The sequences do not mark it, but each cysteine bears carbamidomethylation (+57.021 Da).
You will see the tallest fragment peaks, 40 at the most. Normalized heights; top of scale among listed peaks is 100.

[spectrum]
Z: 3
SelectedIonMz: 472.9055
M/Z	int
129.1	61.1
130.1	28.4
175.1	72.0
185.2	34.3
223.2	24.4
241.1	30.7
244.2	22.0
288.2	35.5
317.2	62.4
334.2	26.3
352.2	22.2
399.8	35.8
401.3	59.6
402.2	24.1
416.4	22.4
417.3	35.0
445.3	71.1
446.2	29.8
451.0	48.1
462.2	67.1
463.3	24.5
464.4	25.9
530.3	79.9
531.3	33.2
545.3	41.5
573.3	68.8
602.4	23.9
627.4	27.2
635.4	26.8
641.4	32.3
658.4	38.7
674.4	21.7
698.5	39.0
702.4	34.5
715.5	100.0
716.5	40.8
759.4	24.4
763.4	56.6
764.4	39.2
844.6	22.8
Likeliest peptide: RCQQEGQELLR
Confidence: 99%
Not ruled out: none
Modified residues: only the fixed ones; Monoisotopic mass: 1415.6939 Da; Protein match: TRIO and F-actin-binding protein (TRIOBP, Q9H2D6); Position in protein: 2232-2242; Protein's organism: Homo sapiens
Ions assigned: 175.1 y1 | 288.2 y2 | 401.3 y3 | 530.3 y4 | 658.4 y5 | 715.5 y6 | 844.6 y7 | 317.2 b2 | 445.3 b3 | 223.2 b3 2+ | 573.3 b4 | 702.4 b5 | 759.4 b6 | 129.1 a1 | 417.3 a3 | 674.4 a5 | 531.3 y4 isotope | 716.5 y6 isotope

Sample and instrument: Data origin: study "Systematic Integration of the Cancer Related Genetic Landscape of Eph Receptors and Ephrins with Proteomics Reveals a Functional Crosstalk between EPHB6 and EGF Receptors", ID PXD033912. The sample derives from Homo sapiens. Experimental condition: strain: HEK293 Flp-In T-REx; material: cells; extract: streptavidin pulldown (BioID). Analysis was carried out on Orbitrap Fusion. Fragment tolerance: 0.5 m/z.